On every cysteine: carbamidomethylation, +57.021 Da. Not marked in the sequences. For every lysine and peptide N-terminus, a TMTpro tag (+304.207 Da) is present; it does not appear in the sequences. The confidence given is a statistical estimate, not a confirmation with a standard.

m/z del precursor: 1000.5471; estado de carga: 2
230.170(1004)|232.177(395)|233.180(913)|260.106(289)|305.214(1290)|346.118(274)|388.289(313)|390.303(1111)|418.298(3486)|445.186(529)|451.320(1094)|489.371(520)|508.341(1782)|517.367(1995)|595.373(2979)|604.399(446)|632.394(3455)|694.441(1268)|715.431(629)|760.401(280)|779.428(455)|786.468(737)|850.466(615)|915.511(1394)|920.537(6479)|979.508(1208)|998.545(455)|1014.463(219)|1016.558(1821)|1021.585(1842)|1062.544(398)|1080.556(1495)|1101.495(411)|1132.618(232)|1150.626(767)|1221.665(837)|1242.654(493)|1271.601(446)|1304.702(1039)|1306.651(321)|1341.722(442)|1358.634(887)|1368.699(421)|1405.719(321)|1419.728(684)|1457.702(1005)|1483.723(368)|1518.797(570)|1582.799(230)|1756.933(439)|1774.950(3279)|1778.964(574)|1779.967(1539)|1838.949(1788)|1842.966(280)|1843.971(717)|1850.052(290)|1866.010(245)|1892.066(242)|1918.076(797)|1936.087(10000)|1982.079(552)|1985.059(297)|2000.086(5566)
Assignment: LVDM[Oxidation]AETPEVSGK, probability 99%
Modifications: oxidation on M4
Calculated mass: 1999.0793 Da
Explained intensity: 63%
Cleavages seen: 11 of 12
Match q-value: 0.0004
Order not shown by the fragments: P8-E9
Assigned peaks:
mz,ion
305.21,tag ion
390.30,a1
418.30,b1
451.32,y1
489.37,a2
508.34,y2
517.37,b2
595.37,y3
604.40,a3
632.39,b3
694.44,y4
715.43,b4-CH4SO
779.43,b4
786.47,b5-CH4SO
850.47,b5
915.51,b6-CH4SO
920.54,y6
979.51,b6
1016.56,b7-CH4SO
1021.59,y7
1062.54,b7-H2O
1080.56,b7
1132.62,y8-H2O
1150.63,y8
1221.67,y9
1242.65,b9-CH4SO
1304.70,y10-CH4SO
1306.65,b9
1341.72,b10-CH4SO
1368.70,y10
1405.72,b10
1419.73,y11-CH4SO
1483.72,y11
1518.80,y12-CH4SO
1582.80,y12
2000.09,prec

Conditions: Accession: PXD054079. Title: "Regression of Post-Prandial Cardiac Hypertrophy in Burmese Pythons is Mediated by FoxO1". Taxon: Python bivittatus. Cleaved with trypsin. MS instrument: Q Exactive HF-X. Fragment m/z values are singly charged equivalents where a charge could be assigned, and as recorded otherwise.